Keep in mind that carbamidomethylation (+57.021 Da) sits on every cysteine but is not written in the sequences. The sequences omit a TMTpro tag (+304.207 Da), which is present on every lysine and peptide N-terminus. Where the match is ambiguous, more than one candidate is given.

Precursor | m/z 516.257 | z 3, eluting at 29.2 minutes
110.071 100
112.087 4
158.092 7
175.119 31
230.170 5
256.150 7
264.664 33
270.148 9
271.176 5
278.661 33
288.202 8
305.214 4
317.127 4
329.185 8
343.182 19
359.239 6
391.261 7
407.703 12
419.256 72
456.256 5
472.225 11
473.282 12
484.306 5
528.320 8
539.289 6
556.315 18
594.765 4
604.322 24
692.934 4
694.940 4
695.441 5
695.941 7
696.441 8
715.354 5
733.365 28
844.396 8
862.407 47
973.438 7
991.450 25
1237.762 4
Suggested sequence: NHEEEMNALR, 99%
Mods: only the fixed ones
Monoisotopic mass: 1545.7530 Da
Explained intensity: 85%
Backbone bonds with an ion: 9 of 9
Observed mass: 1545.749 Da
Order not shown by the fragments: none
Assigned peaks: Imm-H = 110.07; b1 = 419.26; y7 = 862.41; b2++ = 278.66; y1 = 175.12; y6 = 733.37; y8 = 991.45; y5 = 604.32; b3++ = 343.18; b2 = 556.32; y4 = 473.28; b4++ = 407.70; b5++ = 472.23; b2-NH3++ = 270.15; y7-H2O = 844.40; y2 = 288.20; a2 = 528.32; y8-H2O = 973.44; y1-NH3 = 158.09; a1 = 391.26; b2-NH3 = 539.29; y3 = 359.24; y6-H2O = 715.35; y4-NH3 = 456.26; y2-NH3 = 271.18; whole tag = 305.21; Imm-R-NH3 = 112.09; b7++ = 594.77; internal MNA = 317.13

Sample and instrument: This one is from Homo sapiens. enzyme=trypsin. The instrument was Orbitrap Exploris 480, and the fragmentation method was HCD.